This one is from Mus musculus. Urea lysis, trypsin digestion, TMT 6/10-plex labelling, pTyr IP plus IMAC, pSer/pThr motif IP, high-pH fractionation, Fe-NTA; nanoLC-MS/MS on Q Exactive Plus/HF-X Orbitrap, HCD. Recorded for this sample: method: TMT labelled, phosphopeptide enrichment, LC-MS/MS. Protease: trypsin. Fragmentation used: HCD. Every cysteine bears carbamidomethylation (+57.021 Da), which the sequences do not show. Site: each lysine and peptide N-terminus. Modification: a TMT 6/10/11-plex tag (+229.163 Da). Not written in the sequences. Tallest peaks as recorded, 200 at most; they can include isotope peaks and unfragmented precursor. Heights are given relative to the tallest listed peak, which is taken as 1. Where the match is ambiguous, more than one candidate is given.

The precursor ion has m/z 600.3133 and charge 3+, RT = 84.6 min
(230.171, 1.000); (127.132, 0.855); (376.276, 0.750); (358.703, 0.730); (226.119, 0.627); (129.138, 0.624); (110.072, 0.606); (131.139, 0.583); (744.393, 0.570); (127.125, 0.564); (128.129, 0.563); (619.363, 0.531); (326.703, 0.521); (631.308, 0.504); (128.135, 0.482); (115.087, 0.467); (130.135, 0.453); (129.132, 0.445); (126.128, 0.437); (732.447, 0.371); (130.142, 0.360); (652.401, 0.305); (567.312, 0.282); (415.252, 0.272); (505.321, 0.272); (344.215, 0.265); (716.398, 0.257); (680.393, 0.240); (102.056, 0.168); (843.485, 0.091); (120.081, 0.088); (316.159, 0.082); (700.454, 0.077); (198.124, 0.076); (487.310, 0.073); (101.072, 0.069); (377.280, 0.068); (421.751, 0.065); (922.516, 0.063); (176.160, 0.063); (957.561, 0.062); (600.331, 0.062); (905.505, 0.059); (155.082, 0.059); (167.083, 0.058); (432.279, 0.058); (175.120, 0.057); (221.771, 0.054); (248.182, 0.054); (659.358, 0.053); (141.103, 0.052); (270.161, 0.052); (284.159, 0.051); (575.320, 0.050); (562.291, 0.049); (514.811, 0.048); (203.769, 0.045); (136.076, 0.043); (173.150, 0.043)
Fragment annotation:
376.28	y1
505.32	y2
619.36	y3
732.45	y4
957.56	y6
344.22	b1
415.25	b2
562.29	b3
487.31	y2-H2O
843.49	y5-NH3
421.75	y5-H2O++
631.31	b4-H3PO4
744.39	b5-H3PO4
101.07	Q immonium
102.06	E immonium
230.17	cleaved tag
126.13	reporter
127.13	reporter
127.13	reporter
128.13	reporter
128.14	reporter
129.13	reporter
129.14	reporter
130.14	reporter
130.14	reporter
131.14	reporter
377.28	y1 M+1
Candidate sequences:
1. NAM(ox)S(ph)LPQLNEK [almost certain, 99%]
Precursor mass error: +4.4 ppm; Cleavages seen: 8 of 10; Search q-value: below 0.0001; Organism: Mus musculus; Neutral mass: 1797.918 Da; Order not shown by the fragments: S4-L5, P6-Q7